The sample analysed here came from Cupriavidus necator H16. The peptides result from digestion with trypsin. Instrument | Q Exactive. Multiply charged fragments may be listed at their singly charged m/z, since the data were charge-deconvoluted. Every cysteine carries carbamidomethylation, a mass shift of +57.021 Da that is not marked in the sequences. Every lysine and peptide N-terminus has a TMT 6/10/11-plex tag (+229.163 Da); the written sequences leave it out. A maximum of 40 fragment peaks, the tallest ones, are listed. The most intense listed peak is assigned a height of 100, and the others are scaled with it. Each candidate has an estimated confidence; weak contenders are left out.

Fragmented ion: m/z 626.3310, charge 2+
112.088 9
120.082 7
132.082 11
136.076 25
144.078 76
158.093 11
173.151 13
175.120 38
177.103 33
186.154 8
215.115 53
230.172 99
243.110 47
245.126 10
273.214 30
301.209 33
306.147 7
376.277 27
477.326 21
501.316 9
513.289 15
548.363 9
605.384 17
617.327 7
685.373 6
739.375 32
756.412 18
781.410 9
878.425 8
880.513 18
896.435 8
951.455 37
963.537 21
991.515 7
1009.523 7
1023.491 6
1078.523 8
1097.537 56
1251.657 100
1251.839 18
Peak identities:
- 175.120: y1
- 739.375: y7
- 951.455: y9
- 301.209: b1
- 513.289: b3
- 685.373: b5
- 756.412: b6
- 158.093: y1-NH3
- 245.126: y2-NH3
- 273.214: a1
- 617.327: parent-H2O^2
- 1251.657: parent
- 306.147: internal AYA
- 112.088: imm(R-NH3)
- 136.076: imm(Y)
- 230.172: whole tag
Candidate: APDATAYASR
Probability: 99%
Calculated monoisotopic mass: 1250.6458 Da | Cleavages seen: 5 of 9 | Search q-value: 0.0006 | Species: Cupriavidus necator | Peptide ends: one end was not made by the enzyme